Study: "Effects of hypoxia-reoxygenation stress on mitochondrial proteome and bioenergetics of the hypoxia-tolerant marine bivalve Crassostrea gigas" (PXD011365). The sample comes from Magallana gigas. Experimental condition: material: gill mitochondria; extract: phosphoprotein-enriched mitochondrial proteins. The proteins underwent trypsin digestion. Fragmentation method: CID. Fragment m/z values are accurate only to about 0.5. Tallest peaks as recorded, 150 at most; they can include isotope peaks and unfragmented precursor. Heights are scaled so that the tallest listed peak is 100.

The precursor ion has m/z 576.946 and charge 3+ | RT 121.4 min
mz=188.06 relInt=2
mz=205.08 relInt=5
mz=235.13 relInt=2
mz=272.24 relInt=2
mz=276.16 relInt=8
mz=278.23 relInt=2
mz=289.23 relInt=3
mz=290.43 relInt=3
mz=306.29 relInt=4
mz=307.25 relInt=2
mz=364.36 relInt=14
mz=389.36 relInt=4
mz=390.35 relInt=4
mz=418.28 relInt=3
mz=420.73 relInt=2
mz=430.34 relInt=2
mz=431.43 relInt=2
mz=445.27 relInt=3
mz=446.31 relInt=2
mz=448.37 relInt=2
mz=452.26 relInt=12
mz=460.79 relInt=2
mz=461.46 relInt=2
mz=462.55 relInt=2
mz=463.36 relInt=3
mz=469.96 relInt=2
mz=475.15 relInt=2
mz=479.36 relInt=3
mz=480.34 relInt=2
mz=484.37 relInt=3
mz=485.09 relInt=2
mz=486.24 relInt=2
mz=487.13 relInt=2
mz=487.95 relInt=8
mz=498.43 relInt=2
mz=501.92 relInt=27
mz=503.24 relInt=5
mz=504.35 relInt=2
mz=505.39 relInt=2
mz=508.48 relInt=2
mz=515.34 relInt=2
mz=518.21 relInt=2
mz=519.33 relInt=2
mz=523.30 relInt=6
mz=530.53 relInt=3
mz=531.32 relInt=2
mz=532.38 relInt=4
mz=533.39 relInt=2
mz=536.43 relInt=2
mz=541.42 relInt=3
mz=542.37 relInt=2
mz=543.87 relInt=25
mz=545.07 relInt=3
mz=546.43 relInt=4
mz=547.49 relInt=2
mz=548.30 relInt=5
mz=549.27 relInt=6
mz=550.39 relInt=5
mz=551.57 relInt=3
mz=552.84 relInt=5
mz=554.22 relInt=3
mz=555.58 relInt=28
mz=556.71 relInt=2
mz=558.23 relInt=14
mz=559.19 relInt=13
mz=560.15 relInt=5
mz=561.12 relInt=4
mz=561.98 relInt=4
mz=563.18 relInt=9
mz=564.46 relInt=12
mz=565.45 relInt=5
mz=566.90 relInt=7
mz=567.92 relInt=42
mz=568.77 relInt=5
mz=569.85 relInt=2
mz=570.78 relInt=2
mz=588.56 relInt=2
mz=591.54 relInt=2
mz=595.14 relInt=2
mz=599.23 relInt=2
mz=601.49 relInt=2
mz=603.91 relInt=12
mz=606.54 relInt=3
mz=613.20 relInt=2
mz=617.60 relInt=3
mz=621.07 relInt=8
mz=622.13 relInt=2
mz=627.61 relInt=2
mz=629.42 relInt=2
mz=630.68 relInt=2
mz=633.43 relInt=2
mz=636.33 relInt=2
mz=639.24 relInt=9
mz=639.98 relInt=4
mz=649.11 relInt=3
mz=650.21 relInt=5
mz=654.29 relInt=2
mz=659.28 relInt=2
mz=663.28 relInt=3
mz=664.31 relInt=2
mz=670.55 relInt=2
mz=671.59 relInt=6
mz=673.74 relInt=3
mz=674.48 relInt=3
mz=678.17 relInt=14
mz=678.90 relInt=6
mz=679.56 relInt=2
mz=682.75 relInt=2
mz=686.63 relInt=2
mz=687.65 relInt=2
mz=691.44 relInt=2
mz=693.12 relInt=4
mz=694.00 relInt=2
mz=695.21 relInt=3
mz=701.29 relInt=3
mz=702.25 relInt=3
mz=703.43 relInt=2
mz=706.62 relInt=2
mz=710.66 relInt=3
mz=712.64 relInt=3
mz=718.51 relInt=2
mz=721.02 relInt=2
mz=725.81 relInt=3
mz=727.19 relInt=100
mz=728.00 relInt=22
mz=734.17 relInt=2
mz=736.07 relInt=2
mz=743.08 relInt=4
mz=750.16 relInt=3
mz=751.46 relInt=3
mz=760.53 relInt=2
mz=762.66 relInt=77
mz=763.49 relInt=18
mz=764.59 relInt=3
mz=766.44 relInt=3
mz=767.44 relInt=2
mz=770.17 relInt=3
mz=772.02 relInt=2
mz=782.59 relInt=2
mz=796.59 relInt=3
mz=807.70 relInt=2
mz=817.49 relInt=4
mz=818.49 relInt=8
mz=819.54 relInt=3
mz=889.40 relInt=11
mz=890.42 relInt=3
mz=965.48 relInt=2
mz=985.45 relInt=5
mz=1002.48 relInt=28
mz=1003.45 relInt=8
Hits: {"LLLC(+57.02)C(+57.02)DNLFGAYNR": "99%"}
Mods: carbamidomethylation on C4 and carbamidomethylation on C5
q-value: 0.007
Precursor neutral mass: 1727.816 Da
Peak annotations: 289.23: y2, 364.36: y6²⁺, 452.26: y3, 501.92: b8²⁺, 523.30: y4, 563.18: y5-NH3, 603.91: b10²⁺, 639.24: b11²⁺, 727.19: y6, 728.00: y6 isotope, 889.40: b7, 890.42: b7 isotope, 1002.48: b8, 1003.45: b8 isotope